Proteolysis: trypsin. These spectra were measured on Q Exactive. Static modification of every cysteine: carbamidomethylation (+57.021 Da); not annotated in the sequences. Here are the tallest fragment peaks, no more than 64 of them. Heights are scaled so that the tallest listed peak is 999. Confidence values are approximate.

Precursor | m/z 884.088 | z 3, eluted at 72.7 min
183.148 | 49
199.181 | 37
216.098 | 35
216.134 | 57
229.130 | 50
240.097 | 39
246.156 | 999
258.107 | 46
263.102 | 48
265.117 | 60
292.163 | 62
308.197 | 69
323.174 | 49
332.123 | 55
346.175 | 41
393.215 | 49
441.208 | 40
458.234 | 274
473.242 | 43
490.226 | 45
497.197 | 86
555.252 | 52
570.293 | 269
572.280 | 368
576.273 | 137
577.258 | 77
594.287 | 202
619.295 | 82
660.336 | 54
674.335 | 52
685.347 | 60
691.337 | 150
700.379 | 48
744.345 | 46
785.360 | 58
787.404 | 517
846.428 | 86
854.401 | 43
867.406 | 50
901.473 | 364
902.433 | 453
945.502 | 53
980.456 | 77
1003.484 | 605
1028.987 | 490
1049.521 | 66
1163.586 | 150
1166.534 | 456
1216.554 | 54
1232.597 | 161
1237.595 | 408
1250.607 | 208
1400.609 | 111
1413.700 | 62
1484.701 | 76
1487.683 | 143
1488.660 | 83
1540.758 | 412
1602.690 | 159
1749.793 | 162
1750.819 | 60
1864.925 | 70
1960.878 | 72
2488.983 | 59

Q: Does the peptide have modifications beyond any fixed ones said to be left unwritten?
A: The answer is no.

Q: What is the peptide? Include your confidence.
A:
#1 KYTNSPPIFDSYAYTDSKNPDAR: 99%

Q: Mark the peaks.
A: int(TN) (216.098) | int(SK) (216.134) | y(2)-NH3 (229.130) | y(2) (246.156) | int(FD) (263.102) | int(YT) (265.117) | b(2) (292.163) | int(PPI) (308.197) | b(6)²⁺ (346.175) | b(3) (393.215) | y(4)-NH3 (441.208) | y(4) (458.234) | int(PIFD) (473.242) | b(4)-NH3 (490.226) | y(5)-NH3 (555.252) | int(PPIFD) (570.293) | y(5) (572.280) | b(5)-H2O (576.273) | b(5)-NH3 (577.258) | b(5) (594.287) | y(11)²⁺ (619.295) | b(6) (691.337) | y(6) (700.379) | y(13)²⁺ (744.345) | y(7) (787.404) | b(8) (901.473) | y(8) (902.433) | y(17)²⁺ (980.456) | y(9) (1003.484) | y(18)²⁺ (1028.987) | b(10) (1163.586) | y(10) (1166.534) | b(11)-H2O (1232.597) | y(11) (1237.595) | b(11) (1250.607) | b(13) (1484.701) | y(13) (1487.683) | y(14) (1602.690) | y(15) (1749.793)

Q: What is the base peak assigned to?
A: m/z 246.156 corresponds to y(2), i.e. the last 2 residues (AR), charge 1+.

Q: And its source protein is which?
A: MMEL1 (MEDL_17309, A0A8S3R7I6), residues 228 to 250.

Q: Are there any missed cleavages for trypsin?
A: 2: after K1 and K18.

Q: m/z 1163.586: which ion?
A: The ion b(10) gives the peak at m/z 1163.586; it corresponds to the first 10 residues (KYTNSPPIFD), charge 1+.